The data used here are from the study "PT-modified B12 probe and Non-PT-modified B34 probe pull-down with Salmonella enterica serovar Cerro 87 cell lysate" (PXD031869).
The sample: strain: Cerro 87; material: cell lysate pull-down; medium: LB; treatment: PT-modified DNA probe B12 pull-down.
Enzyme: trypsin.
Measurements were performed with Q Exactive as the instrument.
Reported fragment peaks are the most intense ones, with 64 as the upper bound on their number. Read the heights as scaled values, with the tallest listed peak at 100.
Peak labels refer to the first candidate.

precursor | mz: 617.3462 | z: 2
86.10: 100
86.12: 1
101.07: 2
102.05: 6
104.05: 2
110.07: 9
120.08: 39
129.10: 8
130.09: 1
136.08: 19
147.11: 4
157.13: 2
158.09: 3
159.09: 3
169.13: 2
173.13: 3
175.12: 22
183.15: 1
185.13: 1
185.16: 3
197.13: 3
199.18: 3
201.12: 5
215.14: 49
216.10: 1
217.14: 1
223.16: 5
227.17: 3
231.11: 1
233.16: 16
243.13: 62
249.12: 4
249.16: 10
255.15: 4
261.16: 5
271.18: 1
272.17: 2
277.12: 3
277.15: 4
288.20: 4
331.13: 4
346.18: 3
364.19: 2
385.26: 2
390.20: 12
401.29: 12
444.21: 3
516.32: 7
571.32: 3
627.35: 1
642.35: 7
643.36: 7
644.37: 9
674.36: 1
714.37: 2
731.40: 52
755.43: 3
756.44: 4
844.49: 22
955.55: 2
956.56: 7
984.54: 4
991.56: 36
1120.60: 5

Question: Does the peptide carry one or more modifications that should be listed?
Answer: Negative.

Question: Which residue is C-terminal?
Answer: Arginine, written R.

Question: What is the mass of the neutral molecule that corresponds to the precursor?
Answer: A neutral mass of 1232.678 Da follows from (m/z − 1.00728) × 2.

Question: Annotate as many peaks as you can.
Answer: [(86.10, "imm. L/I"), (101.07, "imm. Q"), (102.05, "imm. E"), (120.08, "imm. F"), (158.09, "y1-NH3"), (173.13, "int LS-CO"), (175.12, "y1"), (199.18, "int II-CO"), (201.12, "int LS"), (215.14, "a2"), (216.10, "int SQ"), (227.17, "int II"), (233.16, "int FL-CO"), (243.13, "b2"), (249.12, "int EF-CO"), (261.16, "int FL"), (271.18, "y2-NH3"), (277.12, "int EF"), (288.20, "y2"), (331.13, "int SQD"), (390.20, "b3"), (401.29, "y3"), (444.21, "int LSQD"), (516.32, "y4"), (627.35, "y5-NH3"), (644.37, "y5"), (714.37, "y6-NH3"), (731.40, "y6"), (844.49, "y7"), (991.56, "y8"), (1120.60, "y9")]

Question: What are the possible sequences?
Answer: IEFLSQDIIR
Est. probability: 99%